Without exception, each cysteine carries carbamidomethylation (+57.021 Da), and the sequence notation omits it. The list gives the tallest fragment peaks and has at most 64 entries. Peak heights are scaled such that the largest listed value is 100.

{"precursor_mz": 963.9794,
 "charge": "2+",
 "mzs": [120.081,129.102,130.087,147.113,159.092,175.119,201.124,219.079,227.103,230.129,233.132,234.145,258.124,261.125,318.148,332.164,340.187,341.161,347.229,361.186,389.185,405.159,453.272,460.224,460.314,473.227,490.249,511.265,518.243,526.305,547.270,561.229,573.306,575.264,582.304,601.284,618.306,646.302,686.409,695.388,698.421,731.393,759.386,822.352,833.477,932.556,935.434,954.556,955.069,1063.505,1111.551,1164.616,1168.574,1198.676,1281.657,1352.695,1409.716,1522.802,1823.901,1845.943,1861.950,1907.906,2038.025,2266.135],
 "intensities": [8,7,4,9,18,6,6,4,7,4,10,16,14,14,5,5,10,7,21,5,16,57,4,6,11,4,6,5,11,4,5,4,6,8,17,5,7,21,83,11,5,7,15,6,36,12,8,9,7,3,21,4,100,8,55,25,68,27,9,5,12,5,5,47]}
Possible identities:
* CPFIGALFPFLGEESSR (confidence 0.60)
* CPFIAGLFPFLGEESSR (confidence 0.15)
Neutral mass: 1925.944 Da
Ion assignments for the leading candidate: 175.119 y1 | 1168.574 y10 | 1281.657 y11 | 1352.695 y12 | 1409.716 y13 | 1522.802 y14 | 405.159 b3 | 518.243 b4 | 575.264 b5 | 646.302 b6 | 759.386 b7 | 490.249 a4 | 547.270 a5 | 618.306 a6 | 731.393 a7 | 120.081 imm. F

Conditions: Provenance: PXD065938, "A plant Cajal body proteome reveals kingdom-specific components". The sample is from Nicotiana benthamiana. Digestion was done with trypsin. The peak lists were processed by MaxQuant, which moves fragments of known charge to their 1+ m/z.